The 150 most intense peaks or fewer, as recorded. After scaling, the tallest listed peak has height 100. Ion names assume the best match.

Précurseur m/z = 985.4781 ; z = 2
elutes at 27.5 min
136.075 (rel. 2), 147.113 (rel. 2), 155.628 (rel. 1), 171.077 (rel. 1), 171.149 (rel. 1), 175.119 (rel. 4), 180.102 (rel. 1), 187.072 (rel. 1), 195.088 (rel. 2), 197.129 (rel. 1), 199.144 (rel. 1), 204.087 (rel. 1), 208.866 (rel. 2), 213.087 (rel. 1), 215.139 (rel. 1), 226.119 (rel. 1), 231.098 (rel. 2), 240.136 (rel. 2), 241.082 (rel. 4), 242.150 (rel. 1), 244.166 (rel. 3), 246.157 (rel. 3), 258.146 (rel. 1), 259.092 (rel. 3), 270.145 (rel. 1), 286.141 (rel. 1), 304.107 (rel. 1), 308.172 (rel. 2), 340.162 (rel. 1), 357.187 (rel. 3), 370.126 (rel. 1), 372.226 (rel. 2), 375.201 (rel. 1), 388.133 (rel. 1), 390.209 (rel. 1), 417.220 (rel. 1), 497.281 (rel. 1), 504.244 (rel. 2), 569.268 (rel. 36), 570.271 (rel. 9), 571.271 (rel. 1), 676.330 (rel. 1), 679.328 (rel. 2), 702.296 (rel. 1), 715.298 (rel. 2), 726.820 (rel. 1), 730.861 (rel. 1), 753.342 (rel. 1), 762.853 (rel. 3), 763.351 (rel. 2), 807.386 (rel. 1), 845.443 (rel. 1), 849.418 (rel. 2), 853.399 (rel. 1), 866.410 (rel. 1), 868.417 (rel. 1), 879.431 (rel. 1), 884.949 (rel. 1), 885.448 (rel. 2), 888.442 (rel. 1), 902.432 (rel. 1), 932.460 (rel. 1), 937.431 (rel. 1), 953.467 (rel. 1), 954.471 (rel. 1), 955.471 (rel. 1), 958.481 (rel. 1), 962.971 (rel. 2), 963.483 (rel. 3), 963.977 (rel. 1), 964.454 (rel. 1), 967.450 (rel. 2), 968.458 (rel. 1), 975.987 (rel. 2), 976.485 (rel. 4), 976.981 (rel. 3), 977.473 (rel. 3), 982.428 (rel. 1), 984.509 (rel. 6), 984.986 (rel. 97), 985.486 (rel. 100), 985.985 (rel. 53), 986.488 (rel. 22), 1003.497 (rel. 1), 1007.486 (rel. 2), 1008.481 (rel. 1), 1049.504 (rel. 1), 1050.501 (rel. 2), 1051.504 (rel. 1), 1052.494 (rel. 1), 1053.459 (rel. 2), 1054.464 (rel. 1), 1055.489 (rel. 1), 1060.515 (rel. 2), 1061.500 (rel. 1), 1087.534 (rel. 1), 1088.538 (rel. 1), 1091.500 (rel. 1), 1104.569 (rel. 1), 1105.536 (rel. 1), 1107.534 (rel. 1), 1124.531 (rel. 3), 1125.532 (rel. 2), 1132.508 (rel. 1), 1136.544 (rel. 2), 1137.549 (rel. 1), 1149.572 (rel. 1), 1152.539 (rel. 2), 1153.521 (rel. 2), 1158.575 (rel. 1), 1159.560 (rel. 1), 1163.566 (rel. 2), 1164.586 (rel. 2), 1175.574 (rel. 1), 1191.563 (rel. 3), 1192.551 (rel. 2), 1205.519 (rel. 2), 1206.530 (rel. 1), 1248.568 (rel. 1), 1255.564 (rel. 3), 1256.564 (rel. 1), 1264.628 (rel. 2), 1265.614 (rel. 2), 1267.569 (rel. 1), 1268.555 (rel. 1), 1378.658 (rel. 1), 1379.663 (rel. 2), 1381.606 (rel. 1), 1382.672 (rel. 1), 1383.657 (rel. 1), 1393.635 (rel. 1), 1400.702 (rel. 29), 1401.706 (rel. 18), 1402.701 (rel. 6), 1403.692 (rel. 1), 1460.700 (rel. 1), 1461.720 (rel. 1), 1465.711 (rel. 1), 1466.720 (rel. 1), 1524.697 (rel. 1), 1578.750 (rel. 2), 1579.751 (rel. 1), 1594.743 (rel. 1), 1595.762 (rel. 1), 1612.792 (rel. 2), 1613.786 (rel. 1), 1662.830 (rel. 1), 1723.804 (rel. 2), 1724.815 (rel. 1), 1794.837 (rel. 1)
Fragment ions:
y1 175.119
y2 246.157
y3 375.201
y4 504.244
y9 1003.497
y10 1104.569
y11 1175.574
y13 1400.702
y15 1612.792
y16^2 884.949
b3 357.187
b5 569.268
b14 1465.711
b15 1594.743
b16 1723.804
b17 1794.837
y10-NH3 1087.534
y11-NH3 1158.575
y13-H2O 1382.672
y13-NH3 1383.657
y15-NH3 1595.762
b3-NH3 340.162
b11-NH3 1149.572
b16-H2O^2 853.399
precursor-H2O^2 975.987
precursor-NH3^2 976.485
precursor^2 984.986
int(PD) 213.087
int(PQ) 226.119
int(EE-CO) 231.098
int(EE-H2O) 241.082
int(EE) 259.092
int(EEE-H2O) 370.126
int(EEE) 388.133
b5 13C 570.271
b5 13C2 571.271
y16^2 13C 885.448
precursor-NH3^2 13C 976.981
precursor^2 13C 985.486
precursor^2 13C2 985.985
precursor^2 13C3 986.488
y10-NH3 13C 1088.538
y13 13C 1401.706
y13 13C2 1402.701
b14 13C 1466.720
y15 13C 1613.786
b16 13C 1724.815
Proposed peptide: AERPDPQATVTAVEEEAR at M+1
Probability: 85%
PTMs: none | Molecular formula: C81H133N25O32 | Explained intensity: 74% | Residues the ladder does not order: A1-E2, P4-D5, P6-Q7, V10-E14

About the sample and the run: The biological material was derived from Pocillopora acuta. Protein cleavage by trypsin. Instrument used: Q Exactive HF. Fragmentation used: HCD.